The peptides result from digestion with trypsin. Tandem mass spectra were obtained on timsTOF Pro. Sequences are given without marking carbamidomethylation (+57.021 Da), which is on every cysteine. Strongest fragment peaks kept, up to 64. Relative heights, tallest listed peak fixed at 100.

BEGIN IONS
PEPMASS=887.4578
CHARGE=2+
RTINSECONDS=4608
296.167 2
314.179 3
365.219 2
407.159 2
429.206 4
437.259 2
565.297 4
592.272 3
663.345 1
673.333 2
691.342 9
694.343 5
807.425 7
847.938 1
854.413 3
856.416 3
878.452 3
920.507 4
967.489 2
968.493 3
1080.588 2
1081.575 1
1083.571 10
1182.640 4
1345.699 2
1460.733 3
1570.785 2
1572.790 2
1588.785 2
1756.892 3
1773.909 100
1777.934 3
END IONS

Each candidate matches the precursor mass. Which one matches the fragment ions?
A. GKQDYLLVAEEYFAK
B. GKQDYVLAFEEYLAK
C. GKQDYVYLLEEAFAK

Option C: GKQDYVYLLEEAFAK.

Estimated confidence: 99%
Fragment annotation: 296.167 (b3-18) | 314.179 (b3) | 365.219 (y3) | 407.159 (int QDY) | 429.206 (b4) | 565.297 (y5) | 592.272 (b5) | 663.345 (a6) | 673.333 (b6-18) | 691.342 (b6) | 694.343 (y6) | 807.425 (y7) | 854.413 (b7) | 878.452 (precursor-18^2+) | 920.507 (y8) | 967.489 (b8) | 1083.571 (y9) | 1182.640 (y10) | 1345.699 (y11) | 1460.733 (y12) | 1570.785 (y13-18) | 1588.785 (y13) | 1773.909 (precursor)